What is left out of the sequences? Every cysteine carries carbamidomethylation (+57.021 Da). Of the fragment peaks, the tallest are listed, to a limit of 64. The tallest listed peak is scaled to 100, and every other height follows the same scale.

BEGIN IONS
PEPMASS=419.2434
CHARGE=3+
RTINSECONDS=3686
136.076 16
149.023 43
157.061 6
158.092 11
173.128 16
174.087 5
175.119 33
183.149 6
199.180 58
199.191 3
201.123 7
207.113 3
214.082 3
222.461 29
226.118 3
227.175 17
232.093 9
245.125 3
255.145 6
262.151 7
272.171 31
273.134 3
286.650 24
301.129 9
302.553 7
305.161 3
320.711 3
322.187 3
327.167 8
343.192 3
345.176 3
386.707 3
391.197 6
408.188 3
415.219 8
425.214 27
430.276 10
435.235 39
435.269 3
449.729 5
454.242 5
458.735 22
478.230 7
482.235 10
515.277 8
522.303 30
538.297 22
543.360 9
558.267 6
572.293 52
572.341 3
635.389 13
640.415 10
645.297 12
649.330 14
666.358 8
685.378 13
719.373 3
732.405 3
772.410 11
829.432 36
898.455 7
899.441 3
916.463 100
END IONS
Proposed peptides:
1) ILLSGSIHYPR (weak, 50%)
2) ILISGSIHYPR (weak, 50%)
I/L variants: identical fragment masses.
Observed mass: 1254.708 Da
Fragment matches for the first candidate: 916.463 y8; 199.180 a2; 572.293 y4; 435.235 y3; 829.432 y7; 175.119 y1; 272.171 y2; 286.650 y4(2+); 458.735 y8(2+); 227.175 b2; 173.128 internal-LS-CO; 136.076 imm(Y); 685.378 y5; 772.410 y6; 158.092 y1-NH3; 301.129 internal-HY; 232.093 internal-SGS; 415.219 y7(2+); 515.277 y9(2+); 898.455 y8-H2O; 201.123 internal-LS; 255.145 y2-NH3; 449.729 y8-H2O(2+); 343.192 y5(2+); 273.134 internal-HY-CO; 386.707 y6(2+); 345.176 internal-LSGS; 899.441 y8-NH3; 214.082 internal-SGS-H2O

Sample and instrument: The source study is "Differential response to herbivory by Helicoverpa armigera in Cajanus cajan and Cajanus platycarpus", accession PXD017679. Sample: Cajanus cajan. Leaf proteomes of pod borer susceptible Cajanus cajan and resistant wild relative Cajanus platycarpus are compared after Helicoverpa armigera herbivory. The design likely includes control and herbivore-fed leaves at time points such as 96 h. Sample details: material: leaf. Protein cleavage by trypsin. What were the spectra measured on? Q Exactive HF.